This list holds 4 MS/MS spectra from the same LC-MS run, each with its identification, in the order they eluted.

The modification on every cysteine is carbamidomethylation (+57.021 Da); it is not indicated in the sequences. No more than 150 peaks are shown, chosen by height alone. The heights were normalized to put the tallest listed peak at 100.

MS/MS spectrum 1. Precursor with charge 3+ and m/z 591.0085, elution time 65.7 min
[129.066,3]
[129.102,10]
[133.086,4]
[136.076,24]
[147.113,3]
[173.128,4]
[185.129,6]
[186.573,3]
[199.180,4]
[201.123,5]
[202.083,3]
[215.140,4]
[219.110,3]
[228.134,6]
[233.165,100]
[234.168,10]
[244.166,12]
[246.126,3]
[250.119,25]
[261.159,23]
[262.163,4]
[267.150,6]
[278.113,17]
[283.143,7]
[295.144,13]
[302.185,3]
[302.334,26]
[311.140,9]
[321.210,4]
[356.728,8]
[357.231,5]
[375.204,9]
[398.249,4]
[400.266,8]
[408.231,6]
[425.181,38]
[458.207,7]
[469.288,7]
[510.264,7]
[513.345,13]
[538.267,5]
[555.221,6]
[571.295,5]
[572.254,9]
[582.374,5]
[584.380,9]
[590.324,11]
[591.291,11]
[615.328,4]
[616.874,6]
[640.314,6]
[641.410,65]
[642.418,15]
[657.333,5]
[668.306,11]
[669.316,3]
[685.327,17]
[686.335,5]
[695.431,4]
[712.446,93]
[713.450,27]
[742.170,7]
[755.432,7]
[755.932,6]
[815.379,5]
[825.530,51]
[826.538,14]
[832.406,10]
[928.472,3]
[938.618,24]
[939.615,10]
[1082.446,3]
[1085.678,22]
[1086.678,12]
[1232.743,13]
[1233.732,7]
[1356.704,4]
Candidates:
1. FINYFFLIAGALRPK via the M+1 peak, probability 99%
Monoisotopic mass: 1769.0028 Da; Share of listed intensity explained: 85%; Backbone bonds with an ion: 13 of 14; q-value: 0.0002
Annotated peaks: 129.066 = int. AG, 129.102 = y1-18, 136.076 = imm. Y, 147.113 = y1, 185.129 = int. IA, 228.134 = int. IN, 233.165 = a2, 234.168 = a2 iso1, 244.166 = y2, 250.119 = int. NY-28, 261.159 = b2, 262.163 = b2 iso1, 267.150 = int. FF-28, 278.113 = int. NY, 283.143 = int. YF-28, 295.144 = int. FF, 311.140 = int. YF, 321.210 = y6^2, 356.728 = y7^2, 357.231 = y7^2 iso1, 375.204 = b3, 398.249 = int. GALR, 400.266 = y3, 408.231 = int. FFL, 425.181 = int. NYF, 458.207 = int. YFF, 513.345 = y4, 538.267 = b4, 571.295 = int. YFFL, 572.254 = int. NYFF, 584.380 = y5, 616.874 = y11^2, 641.410 = y6, 642.418 = y6 iso1, 668.306 = b5-17, 685.327 = b5, 686.335 = b5 iso1, 695.431 = y7-17, 712.446 = y7, 713.450 = y7 iso1, 755.432 = y13^2, 755.932 = y13^2 iso1, 815.379 = b6-17, 825.530 = y8, 826.538 = y8 iso1, 832.406 = b6, 928.472 = b7-17, 938.618 = y9, 939.615 = y9 iso1, 1085.678 = y10, 1086.678 = y10 iso1, 1232.743 = y11

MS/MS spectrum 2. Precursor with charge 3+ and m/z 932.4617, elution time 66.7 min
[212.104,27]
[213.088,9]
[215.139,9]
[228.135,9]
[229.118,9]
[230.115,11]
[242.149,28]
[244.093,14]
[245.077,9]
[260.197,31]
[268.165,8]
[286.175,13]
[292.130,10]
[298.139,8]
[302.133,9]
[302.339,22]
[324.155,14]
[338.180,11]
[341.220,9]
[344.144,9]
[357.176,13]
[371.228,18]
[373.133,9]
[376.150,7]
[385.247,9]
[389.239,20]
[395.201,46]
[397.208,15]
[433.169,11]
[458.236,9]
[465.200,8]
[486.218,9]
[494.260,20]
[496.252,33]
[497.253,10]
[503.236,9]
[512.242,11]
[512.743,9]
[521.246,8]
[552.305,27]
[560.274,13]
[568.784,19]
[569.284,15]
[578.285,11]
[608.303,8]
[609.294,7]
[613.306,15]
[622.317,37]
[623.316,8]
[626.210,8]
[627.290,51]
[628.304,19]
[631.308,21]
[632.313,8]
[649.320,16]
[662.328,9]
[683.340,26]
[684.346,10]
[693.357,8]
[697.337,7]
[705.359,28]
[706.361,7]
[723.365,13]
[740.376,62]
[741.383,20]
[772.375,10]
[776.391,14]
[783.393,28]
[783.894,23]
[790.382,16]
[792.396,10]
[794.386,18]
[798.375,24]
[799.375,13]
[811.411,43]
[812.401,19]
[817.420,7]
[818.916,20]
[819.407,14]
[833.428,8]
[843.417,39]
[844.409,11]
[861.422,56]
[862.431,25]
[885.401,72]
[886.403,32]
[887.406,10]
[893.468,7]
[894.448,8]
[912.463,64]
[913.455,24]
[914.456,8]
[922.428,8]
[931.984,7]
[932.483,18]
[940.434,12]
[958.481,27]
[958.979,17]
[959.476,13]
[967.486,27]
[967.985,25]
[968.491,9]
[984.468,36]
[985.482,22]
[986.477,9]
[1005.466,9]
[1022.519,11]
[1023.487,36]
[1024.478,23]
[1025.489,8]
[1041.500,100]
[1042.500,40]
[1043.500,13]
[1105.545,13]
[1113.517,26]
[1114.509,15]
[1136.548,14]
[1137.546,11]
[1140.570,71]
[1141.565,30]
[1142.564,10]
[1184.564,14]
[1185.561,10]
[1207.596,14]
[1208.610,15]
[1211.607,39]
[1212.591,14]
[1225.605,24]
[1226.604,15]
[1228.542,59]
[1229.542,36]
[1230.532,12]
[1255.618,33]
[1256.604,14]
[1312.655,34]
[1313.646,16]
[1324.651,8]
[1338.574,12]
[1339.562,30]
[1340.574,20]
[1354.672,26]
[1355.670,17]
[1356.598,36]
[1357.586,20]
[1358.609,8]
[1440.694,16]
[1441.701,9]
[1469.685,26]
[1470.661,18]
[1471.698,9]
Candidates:
1. LATEYAYQTLAVLQDEVSDMYELK via the M+2 peak, probability 99%
Monoisotopic mass: 2792.3466 Da; Share of listed intensity explained: 37%; Backbone bonds with an ion: 17 of 23; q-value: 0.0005
Annotated peaks: 260.197 = y2, 268.165 = b3-18, 286.175 = b3, 302.133 = int. ATE, 341.220 = int. VLQ, 344.144 = int. DEV, 357.176 = int. LQD, 371.228 = y3-18, 373.133 = int. QDE, 385.247 = int. TLAV, 389.239 = y3, 397.208 = b4-18, 465.200 = int. ATEY, 486.218 = int. LQDE, 552.305 = y4, 560.274 = b5-18, 578.285 = b5, 631.308 = b6-18, 632.313 = b6-18 iso1, 649.320 = b6, 683.340 = y5, 684.346 = y5 iso1, 794.386 = b7-18, 798.375 = y6, 799.375 = y6 iso1, 885.401 = y7, 886.403 = y7 iso1, 887.406 = y7 iso2, 922.428 = b8-18, 940.434 = b8, 984.468 = y8, 1023.487 = b9-18, 1024.478 = b9-17, 1025.489 = b9-17 iso1, 1041.500 = b9, 1042.500 = b9 iso1, 1043.500 = b9 iso2, 1113.517 = y9, 1136.548 = b10-18, 1137.546 = b10-18 iso1, 1207.596 = b11-18, 1225.605 = b11, 1226.604 = b11 iso1, 1228.542 = y10, 1229.542 = y10 iso1, 1338.574 = y11-18, 1339.562 = y11-17, 1340.574 = y11-17 iso1, 1356.598 = y11, 1469.685 = y12

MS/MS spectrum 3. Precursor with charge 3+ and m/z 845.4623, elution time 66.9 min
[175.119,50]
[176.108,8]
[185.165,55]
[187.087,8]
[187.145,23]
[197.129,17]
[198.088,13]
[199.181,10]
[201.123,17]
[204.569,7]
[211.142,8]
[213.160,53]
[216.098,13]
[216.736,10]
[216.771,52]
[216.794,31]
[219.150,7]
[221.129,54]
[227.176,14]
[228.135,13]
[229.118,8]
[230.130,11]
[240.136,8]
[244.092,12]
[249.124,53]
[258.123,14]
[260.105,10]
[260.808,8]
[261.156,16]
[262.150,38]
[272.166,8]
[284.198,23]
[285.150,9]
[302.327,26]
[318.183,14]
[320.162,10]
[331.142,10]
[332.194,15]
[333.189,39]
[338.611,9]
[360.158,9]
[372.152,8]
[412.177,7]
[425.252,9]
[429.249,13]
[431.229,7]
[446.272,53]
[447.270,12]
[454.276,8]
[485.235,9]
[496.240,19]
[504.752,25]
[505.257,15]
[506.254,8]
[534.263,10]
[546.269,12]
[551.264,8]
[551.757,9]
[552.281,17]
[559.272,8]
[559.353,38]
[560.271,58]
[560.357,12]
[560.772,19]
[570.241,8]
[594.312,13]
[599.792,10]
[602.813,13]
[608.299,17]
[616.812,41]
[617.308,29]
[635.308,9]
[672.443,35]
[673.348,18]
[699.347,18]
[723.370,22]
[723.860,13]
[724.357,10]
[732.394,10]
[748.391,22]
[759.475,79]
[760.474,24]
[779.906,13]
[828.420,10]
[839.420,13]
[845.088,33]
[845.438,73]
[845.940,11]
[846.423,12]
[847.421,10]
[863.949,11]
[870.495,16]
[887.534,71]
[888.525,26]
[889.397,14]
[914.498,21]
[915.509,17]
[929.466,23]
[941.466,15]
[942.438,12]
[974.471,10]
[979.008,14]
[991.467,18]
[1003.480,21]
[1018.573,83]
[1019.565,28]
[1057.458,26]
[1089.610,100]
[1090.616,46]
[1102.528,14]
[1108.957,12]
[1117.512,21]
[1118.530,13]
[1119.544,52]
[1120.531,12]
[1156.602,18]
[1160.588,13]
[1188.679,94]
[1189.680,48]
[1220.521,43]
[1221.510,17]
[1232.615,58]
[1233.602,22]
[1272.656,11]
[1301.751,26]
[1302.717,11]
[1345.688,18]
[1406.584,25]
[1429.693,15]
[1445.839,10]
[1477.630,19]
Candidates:
1. FTEKELNEQLIVAMQSIILASR via the M+1 peak, probability 99%
Monoisotopic mass: 2532.3622 Da; Share of listed intensity explained: 56%; Backbone bonds with an ion: 17 of 21; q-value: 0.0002
Annotated peaks: 175.119 = y1, 185.165 = int. IV-28, 198.088 = int. QS-18, 199.181 = int. LI-28, 201.123 = int. SI, 213.160 = int. IV, 216.098 = int. QS, 221.129 = a2, 227.176 = int. LI, 228.135 = int. LN, 244.092 = int. NE, 249.124 = b2, 260.105 = int. MQ, 262.150 = y2, 284.198 = int. IVA, 331.142 = int. AMQ, 333.189 = y3, 360.158 = b3-18, 372.152 = int. NEQ, 429.249 = y4-17, 446.272 = y4, 485.235 = int. LNEQ, 496.240 = b8^2, 551.264 = b9-18^2, 551.757 = b9-17^2, 559.353 = y5, 560.271 = b9^2, 560.357 = y5 iso1, 560.772 = b9^2 iso1, 608.299 = b10-17^2, 616.812 = b10^2, 635.308 = b5, 672.443 = y6, 673.348 = b11^2, 748.391 = b6, 759.475 = y7, 760.474 = y7 iso1, 870.495 = y8-17, 887.534 = y8, 979.008 = b17-18^2, 991.467 = b8, 1018.573 = y9, 1089.610 = y10, 1090.616 = y10 iso1, 1119.544 = b9, 1188.679 = y11, 1189.680 = y11 iso1, 1232.615 = b10, 1301.751 = y12, 1345.688 = b11

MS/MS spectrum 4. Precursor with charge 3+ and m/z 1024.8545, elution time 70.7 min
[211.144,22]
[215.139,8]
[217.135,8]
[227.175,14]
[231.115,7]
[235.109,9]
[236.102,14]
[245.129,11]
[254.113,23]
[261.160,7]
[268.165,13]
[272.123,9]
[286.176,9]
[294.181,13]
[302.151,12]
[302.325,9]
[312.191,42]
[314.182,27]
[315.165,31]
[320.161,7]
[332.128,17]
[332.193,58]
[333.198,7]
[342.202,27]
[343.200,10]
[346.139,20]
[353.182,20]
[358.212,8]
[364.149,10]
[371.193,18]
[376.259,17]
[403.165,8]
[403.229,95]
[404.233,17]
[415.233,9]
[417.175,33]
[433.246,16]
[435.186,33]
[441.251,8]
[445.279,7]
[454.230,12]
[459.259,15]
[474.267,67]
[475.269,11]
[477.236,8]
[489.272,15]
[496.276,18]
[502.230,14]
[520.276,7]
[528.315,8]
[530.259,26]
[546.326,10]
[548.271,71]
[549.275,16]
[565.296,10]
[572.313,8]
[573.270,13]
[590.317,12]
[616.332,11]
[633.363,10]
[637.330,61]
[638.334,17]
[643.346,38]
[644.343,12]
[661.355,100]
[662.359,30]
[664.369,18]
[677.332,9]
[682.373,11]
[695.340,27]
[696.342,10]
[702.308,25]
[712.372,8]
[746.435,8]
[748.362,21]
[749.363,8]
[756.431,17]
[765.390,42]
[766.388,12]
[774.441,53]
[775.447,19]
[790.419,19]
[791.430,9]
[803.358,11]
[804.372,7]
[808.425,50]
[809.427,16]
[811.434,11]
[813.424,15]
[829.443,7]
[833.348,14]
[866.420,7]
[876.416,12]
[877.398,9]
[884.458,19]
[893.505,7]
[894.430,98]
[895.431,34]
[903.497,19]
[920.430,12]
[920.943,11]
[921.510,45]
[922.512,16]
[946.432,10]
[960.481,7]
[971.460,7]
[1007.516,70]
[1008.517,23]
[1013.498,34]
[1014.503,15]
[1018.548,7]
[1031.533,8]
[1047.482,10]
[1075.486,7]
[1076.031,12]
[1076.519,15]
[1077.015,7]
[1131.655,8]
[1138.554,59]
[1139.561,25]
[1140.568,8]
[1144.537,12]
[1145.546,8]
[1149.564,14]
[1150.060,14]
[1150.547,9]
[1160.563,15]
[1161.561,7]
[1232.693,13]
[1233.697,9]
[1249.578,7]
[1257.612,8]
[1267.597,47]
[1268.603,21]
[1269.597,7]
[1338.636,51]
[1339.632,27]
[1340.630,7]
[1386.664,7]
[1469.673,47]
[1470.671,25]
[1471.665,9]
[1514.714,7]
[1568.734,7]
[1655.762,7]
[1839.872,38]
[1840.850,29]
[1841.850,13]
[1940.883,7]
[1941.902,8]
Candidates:
1. LIDFTAIFPITPSSVMAEMIEQYAAQGK via the M+1 peak, probability 99%
Monoisotopic mass: 3070.5395 Da; Share of listed intensity explained: 70%; Backbone bonds with an ion: 22 of 27; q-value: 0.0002
Annotated peaks: 211.144 = int. PI, 215.139 = int. IT, 217.135 = int. FP-28, 227.175 = b2, 231.115 = int. VM, 235.109 = int. YA, 245.129 = int. FP, 254.113 = int. PSS-18, 261.160 = int. IF, 268.165 = int. TAI-18, 272.123 = int. PSS, 286.176 = int. TAI, 294.181 = int. PIT-18, 302.151 = int. VMA, 312.191 = int. PIT, 314.182 = y3-18, 315.165 = y3-17, 320.161 = int. FTA, 332.128 = int. MAE, 332.193 = y3, 333.198 = y3 iso1, 342.202 = b3, 346.139 = int. DFT-18, 353.182 = int. IEQ-18, 358.212 = int. IFP, 364.149 = int. DFT, 371.193 = int. IEQ, 403.229 = y4, 404.233 = y4 iso1, 433.246 = int. FTAI, 435.186 = int. DFTA, 459.259 = int. FPIT, 474.267 = y5, 475.269 = y5 iso1, 477.236 = int. IDFT, 489.272 = b4, 496.276 = int. PITPS, 502.230 = int. MIEQ, 572.313 = b5-18, 573.270 = int. PSSVMA, 590.317 = b5, 633.363 = a6, 637.330 = y6, 638.334 = y6 iso1, 643.346 = b6-18, 661.355 = b6, 662.359 = b6 iso1, 748.362 = y7-17, 749.363 = y7-17 iso1, 756.431 = b7-18, 765.390 = y7, 766.388 = y7 iso1, 774.441 = b7, 775.447 = b7 iso1, 876.416 = y8-18, 877.398 = y8-17, 894.430 = y8, 895.431 = y8 iso1, 903.497 = b8-18, 920.430 = y17^2, 921.510 = b8, 922.512 = b8 iso1, 1007.516 = y9, 1008.517 = y9 iso1, 1076.031 = y20^2, 1131.655 = b10, 1138.554 = y10, 1139.561 = y10 iso1, 1140.568 = y10 iso2, 1149.564 = y21^2, 1150.060 = y21^2 iso1, 1232.693 = b11, 1233.697 = b11 iso1, 1249.578 = y11-18, 1267.597 = y11, 1268.603 = y11 iso1, 1269.597 = y11 iso2, 1338.636 = y12, 1339.632 = y12 iso1, 1340.630 = y12 iso2, 1469.673 = y13, 1470.671 = y13 iso1, 1471.665 = y13 iso2, 1568.734 = y14, 1655.762 = y15, 1839.872 = y17

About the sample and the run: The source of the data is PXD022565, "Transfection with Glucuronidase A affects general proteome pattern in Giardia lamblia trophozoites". Species sampled: Giardia duodenalis assemblage B. Recorded for this sample: strain: WBC6; material: trophozoites; genotype: wild type (untransfected); medium: modified TYI-S-33. Enzymatic digestion was performed using trypsin. The spectra come from Q Exactive HF, and fragmentation was by HCD.